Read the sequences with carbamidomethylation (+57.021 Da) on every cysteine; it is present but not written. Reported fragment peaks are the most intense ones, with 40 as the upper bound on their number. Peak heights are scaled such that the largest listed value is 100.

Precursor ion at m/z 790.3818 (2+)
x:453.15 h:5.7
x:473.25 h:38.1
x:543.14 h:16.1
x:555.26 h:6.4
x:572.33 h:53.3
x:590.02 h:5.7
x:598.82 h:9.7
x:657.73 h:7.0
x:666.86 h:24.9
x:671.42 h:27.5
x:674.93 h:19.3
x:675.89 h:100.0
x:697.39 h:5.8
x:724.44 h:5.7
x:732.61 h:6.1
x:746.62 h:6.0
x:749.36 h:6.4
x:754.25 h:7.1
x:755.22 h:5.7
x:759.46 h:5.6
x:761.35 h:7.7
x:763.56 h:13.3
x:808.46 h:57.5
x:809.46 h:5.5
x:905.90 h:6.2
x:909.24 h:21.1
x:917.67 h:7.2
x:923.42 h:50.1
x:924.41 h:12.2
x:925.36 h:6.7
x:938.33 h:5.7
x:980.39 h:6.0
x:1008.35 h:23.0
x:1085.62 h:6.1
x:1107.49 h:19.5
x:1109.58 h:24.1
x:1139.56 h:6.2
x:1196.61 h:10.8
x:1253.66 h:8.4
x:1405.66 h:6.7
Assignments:
453.15	b5-H2O
473.25	y4
572.33	y5
598.82	y10^2
666.86	y12-H2O^2
671.42	y6
675.89	y12^2
754.25	b7-H2O
808.46	y7
809.46	y7 isotope
909.24	b8
923.42	y8
924.41	y8 isotope
980.39	a9
1008.35	b9
1107.49	b10
1109.58	y9
1196.61	y10
1253.66	y11
1405.66	b13
Top hit: (+27.99)-SNPGSWDHVVGQIR [low, 60%]; or S(+27.99)NPGSWDHVVGQIR [very low, 25%]; or something unlisted [very low, 15%]
Positional isomers that this scan does not fully resolve.

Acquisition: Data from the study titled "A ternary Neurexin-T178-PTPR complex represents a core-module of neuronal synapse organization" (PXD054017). Species in the dataset: Mus musculus and Rattus norvegicus. The protein sample was treated with trypsin for digestion. Peptide fragmentation: CID. Expect fragment mass errors of up to 0.5 m/z.